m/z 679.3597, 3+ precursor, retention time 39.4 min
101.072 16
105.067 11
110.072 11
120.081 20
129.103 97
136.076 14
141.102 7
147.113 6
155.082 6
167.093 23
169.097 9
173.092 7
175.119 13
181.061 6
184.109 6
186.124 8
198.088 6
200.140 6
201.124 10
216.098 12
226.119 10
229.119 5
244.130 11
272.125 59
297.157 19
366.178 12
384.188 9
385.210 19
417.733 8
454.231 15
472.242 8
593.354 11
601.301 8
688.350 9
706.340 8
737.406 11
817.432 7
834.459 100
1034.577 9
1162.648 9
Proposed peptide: (cam)-VDLSFSPAQSLPGSPAHLR
Estimated confidence: more likely than not, 70%
Close rivals: none
Neutral mass: 2035.057 Da
Interpreted peaks: 834.46 y8, 129.10 a1, 272.13 b2, 120.08 immonium F, 297.16 internal PAQ, 385.21 b3, 101.07 immonium Q, 454.23 b4-H2O, 175.12 y1, 216.10 internal QS, 737.41 y7, 244.13 a2, 593.35 y5, 110.07 immonium H, 201.12 internal LS, 384.19 internal SPAQ, 169.10 internal PA, 1034.58 y10, 601.30 b5-H2O, 472.24 b4, 417.73 y8 2+, 706.34 b6, 817.43 y8-NH3, 141.10 internal PA-CO, 155.08 internal PG, 198.09 internal QS-H2O, 229.12 internal DL

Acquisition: The biological material was derived from Equus caballus. Protease for the digest: trypsin. Source instrument: Q Exactive.